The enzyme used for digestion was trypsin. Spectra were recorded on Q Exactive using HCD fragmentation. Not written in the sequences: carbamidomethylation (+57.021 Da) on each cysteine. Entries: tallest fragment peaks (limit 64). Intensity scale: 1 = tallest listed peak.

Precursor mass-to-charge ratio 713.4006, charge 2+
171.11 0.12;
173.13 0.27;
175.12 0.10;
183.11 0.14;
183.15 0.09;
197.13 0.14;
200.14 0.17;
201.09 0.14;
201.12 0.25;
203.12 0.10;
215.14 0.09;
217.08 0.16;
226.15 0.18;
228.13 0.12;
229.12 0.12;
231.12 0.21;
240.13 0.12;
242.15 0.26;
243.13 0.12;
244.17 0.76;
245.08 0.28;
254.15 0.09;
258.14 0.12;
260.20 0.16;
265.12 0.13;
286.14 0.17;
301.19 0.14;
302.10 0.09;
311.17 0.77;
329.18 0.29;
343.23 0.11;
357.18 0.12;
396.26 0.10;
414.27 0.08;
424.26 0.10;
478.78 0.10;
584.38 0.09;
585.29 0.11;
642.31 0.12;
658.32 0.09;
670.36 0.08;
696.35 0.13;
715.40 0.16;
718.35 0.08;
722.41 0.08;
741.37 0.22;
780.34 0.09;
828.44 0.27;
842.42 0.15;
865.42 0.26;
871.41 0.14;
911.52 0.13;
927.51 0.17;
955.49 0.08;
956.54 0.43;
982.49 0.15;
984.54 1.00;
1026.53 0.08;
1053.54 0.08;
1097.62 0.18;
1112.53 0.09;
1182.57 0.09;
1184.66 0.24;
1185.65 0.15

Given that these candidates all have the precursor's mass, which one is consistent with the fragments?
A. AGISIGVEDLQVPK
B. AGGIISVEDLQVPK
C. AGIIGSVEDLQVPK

AGISIGVEDLQVPK (A). Matched fragment ions of the b and y series: 10 for A, 6 for B and 8 for C.

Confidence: 99%
Annotated peaks: y2 +PK (244.17), y3 +V (343.23), y5 +LQ (584.38), y7 +ED (828.44), y8 +V (927.51), y9 +G (984.54), y10 +I (1097.62), b3 +AGI (242.15), b4 +S (329.18), b9 (842.42), y2-H2O (226.15), b4-H2O (311.17), b5-H2O (424.26), a4 (301.19), internal GIS-H2O (240.13), internal GIS (258.14), internal GVE (286.14), internal DLQ (357.18)